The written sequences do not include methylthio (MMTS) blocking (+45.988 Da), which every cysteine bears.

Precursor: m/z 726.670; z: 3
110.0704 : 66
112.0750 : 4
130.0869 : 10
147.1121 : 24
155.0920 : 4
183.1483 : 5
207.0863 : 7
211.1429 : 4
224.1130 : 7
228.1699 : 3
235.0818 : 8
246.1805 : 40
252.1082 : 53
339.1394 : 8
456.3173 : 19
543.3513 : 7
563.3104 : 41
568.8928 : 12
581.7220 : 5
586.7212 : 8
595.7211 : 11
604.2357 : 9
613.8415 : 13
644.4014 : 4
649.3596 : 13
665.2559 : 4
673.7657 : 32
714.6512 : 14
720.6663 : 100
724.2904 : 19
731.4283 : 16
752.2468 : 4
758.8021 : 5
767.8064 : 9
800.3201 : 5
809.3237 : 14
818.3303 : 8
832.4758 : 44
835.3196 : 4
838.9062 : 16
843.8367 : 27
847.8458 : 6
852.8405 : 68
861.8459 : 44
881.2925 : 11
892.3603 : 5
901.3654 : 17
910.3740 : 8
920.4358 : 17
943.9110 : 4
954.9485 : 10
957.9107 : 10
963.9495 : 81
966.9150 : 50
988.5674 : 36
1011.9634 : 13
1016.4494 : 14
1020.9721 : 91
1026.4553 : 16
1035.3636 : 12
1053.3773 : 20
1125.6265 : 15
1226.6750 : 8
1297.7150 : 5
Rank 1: HNSYTCEATHK(fo)TSTSPIVK - probable
Modifications: formylation on K11
Calculated monoisotopic mass: 2176.9881 Da
Share of listed intensity explained: 87%
Bond coverage: 17 of 18
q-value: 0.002
Neutral mass: 2176.988 Da
Explained peaks:
110.0704	imm(H)
130.0869	y1-NH3
147.1121	y1
183.1483	internal PI-CO
211.1429	internal PI
224.1130	a2
228.1699	y2-H2O
235.0818	b2-NH3
246.1805	y2
252.1082	b2
339.1394	b3
456.3173	y4
543.3513	y5
586.7212	b10-H2O 2+
595.7211	b10 2+
613.8415	y11 2+
644.4014	y6
649.3596	y12 2+
665.2559	b11-NH3 2+
673.7657	b11 2+
720.6663	prec-H2O 3+
724.2904	b12 2+
731.4283	y7
752.2468	b6
758.8021	b13-H2O 2+
767.8064	b13 2+
809.3237	b14-H2O 2+
818.3303	b14 2+
832.4758	y8
838.9062	y15 2+
852.8405	b15-H2O 2+
861.8459	b15 2+
881.2925	b7
901.3654	b16-H2O 2+
910.3740	b16 2+
920.4358	y16 2+
954.9485	y17-H2O 2+
957.9107	b17-H2O 2+
963.9495	y17 2+
966.9150	b17 2+
988.5674	y9
1011.9634	y18-H2O 2+
1016.4494	b18 2+
1020.9721	y18 2+
1035.3636	b9-H2O
1053.3773	b9
1125.6265	y10
1226.6750	y11
1297.7150	y12

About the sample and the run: The proteins underwent trypsin digestion. The instrument in this experiment was LTQ Orbitrap Elite.